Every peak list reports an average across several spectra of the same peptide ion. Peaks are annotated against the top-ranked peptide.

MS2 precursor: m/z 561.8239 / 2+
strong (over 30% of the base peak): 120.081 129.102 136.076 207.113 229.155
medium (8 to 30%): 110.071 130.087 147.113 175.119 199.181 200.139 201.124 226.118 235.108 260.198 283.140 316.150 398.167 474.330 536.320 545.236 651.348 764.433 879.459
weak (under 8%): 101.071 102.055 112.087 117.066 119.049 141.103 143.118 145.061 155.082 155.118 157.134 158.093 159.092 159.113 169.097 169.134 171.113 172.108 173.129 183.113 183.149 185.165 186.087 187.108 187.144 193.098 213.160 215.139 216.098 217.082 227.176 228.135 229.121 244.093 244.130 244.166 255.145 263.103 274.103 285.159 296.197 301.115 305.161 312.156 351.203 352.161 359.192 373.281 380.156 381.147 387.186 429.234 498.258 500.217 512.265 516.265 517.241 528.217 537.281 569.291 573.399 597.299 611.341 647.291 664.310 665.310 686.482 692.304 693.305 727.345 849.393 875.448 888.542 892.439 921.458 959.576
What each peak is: 147.113 y1 +K | 260.198 y2 +L | 373.281 y3 +L | 474.330 y4 +T | 573.399 y5 +V | 686.482 y6 +L | 888.542 y8 +SD | 959.576 y9 +A | 235.108 b2 +YA | 129.102 y1-18 | 130.087 y1-17 | 207.113 a2 | 274.103 int. ASD | 316.150 int. SDL | 387.186 int. ASDL | 429.234 int. DLVT | 136.076 Imm-Y
Putative peptide: YASDLVTLLK 99%
Calculated monoisotopic mass: 1121.6332 Da | Taxon: Escherichia coli | Residues the ladder does not order: S3-D4

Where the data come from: The sample was taken from Escherichia coli. Precursor fragmentation: HCD.